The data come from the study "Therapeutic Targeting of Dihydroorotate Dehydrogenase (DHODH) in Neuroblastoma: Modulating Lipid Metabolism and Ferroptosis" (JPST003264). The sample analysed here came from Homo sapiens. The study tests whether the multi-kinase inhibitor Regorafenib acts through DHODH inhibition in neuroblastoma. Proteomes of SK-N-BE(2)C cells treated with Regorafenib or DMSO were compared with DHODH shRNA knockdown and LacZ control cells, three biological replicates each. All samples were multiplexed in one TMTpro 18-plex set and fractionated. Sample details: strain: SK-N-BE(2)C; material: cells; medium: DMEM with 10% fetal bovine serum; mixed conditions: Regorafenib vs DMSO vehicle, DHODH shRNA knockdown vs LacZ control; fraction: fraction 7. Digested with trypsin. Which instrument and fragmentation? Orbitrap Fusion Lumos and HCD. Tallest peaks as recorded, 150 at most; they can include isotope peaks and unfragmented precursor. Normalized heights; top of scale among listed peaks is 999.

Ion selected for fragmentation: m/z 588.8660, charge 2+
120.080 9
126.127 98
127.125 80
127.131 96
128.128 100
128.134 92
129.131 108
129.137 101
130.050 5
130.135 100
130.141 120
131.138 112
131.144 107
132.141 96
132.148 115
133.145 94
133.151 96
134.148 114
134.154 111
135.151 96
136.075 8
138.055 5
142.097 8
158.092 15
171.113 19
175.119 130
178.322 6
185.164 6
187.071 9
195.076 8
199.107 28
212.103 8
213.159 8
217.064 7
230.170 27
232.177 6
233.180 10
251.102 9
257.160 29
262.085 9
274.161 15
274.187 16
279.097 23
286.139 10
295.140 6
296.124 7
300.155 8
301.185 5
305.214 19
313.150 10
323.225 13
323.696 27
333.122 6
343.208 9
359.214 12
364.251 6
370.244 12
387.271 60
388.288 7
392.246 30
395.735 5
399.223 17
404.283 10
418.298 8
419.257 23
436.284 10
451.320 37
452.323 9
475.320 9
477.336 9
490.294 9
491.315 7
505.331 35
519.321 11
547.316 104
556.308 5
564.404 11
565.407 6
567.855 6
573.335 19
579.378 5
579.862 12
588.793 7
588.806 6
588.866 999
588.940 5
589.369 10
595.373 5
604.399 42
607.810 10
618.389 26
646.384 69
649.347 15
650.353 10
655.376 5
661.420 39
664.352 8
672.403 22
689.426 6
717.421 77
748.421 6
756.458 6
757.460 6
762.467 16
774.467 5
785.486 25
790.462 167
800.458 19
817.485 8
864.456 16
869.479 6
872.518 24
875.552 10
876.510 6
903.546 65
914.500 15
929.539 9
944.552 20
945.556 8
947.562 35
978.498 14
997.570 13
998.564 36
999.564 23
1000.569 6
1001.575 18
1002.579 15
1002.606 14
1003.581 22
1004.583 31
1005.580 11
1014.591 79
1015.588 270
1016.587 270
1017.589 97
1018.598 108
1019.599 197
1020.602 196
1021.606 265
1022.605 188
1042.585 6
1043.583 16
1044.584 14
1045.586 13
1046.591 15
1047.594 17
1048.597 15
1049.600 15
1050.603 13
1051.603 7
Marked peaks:
126.127  reporter
127.125  reporter
127.131  reporter
128.128  reporter
128.134  reporter
129.131  reporter
129.137  reporter
130.135  reporter
130.141  reporter
131.138  reporter
131.144  reporter
132.141  reporter
132.148  reporter
133.145  reporter
133.151  reporter
134.148  reporter
134.154  reporter
135.151  reporter
158.092  y1-NH3
175.119  y1
257.160  y2-NH3
274.187  y2
286.139  int VGE
300.155  int GEI
305.214  whole tag
364.251  a1
370.244  y3-NH3
387.271  y3
392.246  b1
399.223  int IVGE
477.336  a2
505.331  b2
556.308  y5-NH3
573.335  y5
579.862  precursor-H2O++
588.866  precursor++
589.369  precursor++ isotope
604.399  b3
655.376  y6-NH3
661.420  b4
672.403  y6
762.467  a5
785.486  y7
790.462  b5
875.552  a6
903.546  b6
1002.606  b7
Rank 1: [TMTpro]-SIVGEIVR
Posterior probability: 99%
Modified residues: a TMTpro tag on the N-terminus
Elemental formula: C46[13C]7H94N12[15N]2O15
Theoretical neutral mass: 1175.7199 Da
Error: -2.1 ppm
Intensity explained: 55%
Bond coverage: 7 of 7
Source protein: Condensin complex subunit 1 (NCAPD2, Q15021)
Species: Homo sapiens
Observed mass: 1175.717 Da